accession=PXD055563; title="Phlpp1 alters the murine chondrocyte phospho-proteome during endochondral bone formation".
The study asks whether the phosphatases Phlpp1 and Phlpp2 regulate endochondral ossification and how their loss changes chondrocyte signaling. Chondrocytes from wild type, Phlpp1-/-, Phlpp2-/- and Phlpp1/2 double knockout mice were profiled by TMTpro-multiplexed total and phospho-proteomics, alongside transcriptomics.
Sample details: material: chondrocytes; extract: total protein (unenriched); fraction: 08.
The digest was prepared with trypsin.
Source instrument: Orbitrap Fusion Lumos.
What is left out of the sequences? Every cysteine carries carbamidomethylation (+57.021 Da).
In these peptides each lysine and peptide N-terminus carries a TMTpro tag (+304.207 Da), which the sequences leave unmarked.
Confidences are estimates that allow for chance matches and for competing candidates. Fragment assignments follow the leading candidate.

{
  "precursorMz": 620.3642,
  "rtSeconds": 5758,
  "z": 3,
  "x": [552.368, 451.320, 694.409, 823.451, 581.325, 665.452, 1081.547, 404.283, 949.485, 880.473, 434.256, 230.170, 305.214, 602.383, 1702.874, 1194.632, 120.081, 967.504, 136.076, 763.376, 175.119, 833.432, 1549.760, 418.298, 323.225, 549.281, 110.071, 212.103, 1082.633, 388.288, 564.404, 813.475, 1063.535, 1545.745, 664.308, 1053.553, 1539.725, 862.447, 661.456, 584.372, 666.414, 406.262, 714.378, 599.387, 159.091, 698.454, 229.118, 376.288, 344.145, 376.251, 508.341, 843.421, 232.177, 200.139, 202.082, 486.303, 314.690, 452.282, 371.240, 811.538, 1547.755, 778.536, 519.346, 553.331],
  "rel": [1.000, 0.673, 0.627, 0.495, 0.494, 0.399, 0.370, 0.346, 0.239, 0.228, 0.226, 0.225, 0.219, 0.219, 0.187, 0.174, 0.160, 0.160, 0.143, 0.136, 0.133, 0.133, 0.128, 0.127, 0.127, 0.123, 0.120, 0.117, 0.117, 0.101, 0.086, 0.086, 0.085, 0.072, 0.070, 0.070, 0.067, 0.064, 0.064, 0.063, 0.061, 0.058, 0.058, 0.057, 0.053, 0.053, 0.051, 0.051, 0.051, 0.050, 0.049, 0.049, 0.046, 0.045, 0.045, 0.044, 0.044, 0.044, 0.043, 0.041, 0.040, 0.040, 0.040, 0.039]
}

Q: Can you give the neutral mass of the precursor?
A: 1858.071 Da, found by subtracting 1.00728 from the m/z and multiplying the difference by 3.

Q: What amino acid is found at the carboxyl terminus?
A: Lysine, K.

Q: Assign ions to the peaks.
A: 120.081 (immonium F), 202.082 (internal SN), 305.214 (intact tag), 406.262 (a1), 434.256 (b1), 451.320 (y1), 552.368 (y2), 553.331 (a2), 581.325 (b2), 665.452 (y3), 666.414 (a3), 694.409 (b3), 778.536 (y4), 823.451 (b4), 880.473 (b5), 967.504 (b6), 1053.553 (a7), 1063.535 (b7-H2O), 1081.547 (b7), 1194.632 (b8)

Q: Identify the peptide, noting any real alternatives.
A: EFLEGSNLITK
Estimated confidence: 99%
Other contenders: none close

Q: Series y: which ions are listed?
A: y1, y2, y3 and y4.

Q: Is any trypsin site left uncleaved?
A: Missed sites: 0.